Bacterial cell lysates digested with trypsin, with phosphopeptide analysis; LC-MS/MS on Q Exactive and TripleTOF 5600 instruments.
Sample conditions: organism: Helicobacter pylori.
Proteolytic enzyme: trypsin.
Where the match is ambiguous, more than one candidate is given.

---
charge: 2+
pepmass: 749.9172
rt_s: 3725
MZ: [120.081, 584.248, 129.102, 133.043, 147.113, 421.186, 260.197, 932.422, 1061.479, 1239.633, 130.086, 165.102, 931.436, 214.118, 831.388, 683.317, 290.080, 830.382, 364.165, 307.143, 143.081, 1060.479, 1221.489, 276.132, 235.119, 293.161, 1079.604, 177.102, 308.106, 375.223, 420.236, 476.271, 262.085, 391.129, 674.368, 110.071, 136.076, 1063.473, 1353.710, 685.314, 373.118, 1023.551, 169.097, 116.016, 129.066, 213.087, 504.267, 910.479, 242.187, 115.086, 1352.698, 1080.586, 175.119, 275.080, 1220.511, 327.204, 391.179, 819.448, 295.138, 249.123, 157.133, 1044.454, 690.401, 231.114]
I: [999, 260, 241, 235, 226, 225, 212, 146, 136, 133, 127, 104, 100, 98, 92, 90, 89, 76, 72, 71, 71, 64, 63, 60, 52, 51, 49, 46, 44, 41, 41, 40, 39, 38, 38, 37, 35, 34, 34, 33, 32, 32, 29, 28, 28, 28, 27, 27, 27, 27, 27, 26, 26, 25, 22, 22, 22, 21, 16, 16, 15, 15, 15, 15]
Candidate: KGPHFLETITDLK
Reliability: 0.99
Mods: none
Share of listed intensity explained: 46%
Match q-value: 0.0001
Neutral mass: 1497.820 Da
Peak labels:
110.071,H immonium
120.081,F immonium
129.102,y1-H2O
130.086,y1-NH3
147.113,y1
169.097,b2-NH3
235.119,internal-PH
242.187,y2-H2O
260.197,y2
375.223,y3
420.236,b4
476.271,y4
690.401,y6
819.448,y7
910.479,b8
1023.551,b9
1079.604,y9
1239.633,b11
1353.710,y12-NH3